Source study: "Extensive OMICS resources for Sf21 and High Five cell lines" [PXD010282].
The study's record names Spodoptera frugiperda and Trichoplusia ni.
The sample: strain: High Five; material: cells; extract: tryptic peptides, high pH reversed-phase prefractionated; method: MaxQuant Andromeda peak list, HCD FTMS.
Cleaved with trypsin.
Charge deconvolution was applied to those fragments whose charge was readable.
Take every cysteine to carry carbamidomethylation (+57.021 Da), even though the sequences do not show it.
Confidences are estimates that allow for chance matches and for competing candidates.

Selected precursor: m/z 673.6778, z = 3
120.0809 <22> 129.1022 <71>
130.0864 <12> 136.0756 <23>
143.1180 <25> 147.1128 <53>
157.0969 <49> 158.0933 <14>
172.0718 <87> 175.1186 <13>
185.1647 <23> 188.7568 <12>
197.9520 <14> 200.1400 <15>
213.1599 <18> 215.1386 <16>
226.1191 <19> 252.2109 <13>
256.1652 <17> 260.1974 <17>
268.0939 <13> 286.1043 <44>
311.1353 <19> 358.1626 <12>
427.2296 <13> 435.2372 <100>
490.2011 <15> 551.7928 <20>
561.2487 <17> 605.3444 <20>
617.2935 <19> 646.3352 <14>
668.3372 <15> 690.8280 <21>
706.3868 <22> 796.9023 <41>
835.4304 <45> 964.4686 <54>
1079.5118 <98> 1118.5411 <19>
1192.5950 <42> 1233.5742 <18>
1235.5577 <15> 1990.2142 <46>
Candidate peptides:
1. GNVGVVIFN(deam)HSDKDFEIK - 0.90
Molecular formula: C91H139N23O29; Calculated monoisotopic mass: 2018.0109 Da; Precursor mass error: +0.3 ppm; Share of listed intensity explained: 38%; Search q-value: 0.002; Protein: Deoxyuridine 5'-triphosphate nucleotidohydrolase (LOC113499695, A0A7E5W6C9); Position in protein: 88-105; Species: Trichoplusia ni; Order not shown by the fragments: G1-N2, V3-V5, V6-I7, H10-E16
Identified fragments: y1 +K (147.1128); y2 +I (260.1974); y9 (1118.5411); y10 +N(deam) (1233.5742); y10++ (617.2935); y11++ +F (690.8280); y13++ +VI (796.9023); b2 +GN (172.0718); b5 +VGV (427.2296); y1-H2O (129.1022); y1-NH3 (130.0864); y8-NH3 (964.4686); b4-NH3 (311.1353); VGV internal (256.1652); F immonium (120.0809)